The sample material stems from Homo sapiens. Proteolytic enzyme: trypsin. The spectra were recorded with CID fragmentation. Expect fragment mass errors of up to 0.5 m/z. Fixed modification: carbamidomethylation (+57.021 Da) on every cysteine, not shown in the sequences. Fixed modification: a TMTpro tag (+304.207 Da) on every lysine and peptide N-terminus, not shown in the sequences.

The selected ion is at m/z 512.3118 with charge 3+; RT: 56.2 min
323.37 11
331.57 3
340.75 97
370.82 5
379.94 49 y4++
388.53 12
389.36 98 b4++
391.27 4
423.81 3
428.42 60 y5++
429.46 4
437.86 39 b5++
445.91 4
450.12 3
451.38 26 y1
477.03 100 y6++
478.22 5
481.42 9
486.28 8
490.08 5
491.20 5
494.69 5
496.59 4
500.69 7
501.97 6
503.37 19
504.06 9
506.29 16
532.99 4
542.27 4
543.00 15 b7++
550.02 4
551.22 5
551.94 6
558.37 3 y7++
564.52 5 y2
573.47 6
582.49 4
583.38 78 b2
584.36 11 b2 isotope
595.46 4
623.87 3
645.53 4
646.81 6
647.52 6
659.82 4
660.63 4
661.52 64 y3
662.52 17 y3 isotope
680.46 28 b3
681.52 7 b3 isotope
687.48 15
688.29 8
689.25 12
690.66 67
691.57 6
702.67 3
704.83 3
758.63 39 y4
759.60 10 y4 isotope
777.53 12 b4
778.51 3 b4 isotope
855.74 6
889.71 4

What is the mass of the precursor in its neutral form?
In daltons, 1533.914, from (m/z − 1.00728) × 3.

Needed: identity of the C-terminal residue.
Residue: lysine (K).

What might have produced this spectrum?
DYPPPPLK
P(correct): 99%

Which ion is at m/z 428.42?
Ion: y5++. m/z: 428.42. Corresponds to the last 5 residues (PPPLK), charge 2+.

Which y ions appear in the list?
y1, y2, y3, y4, y5, y6 and y7.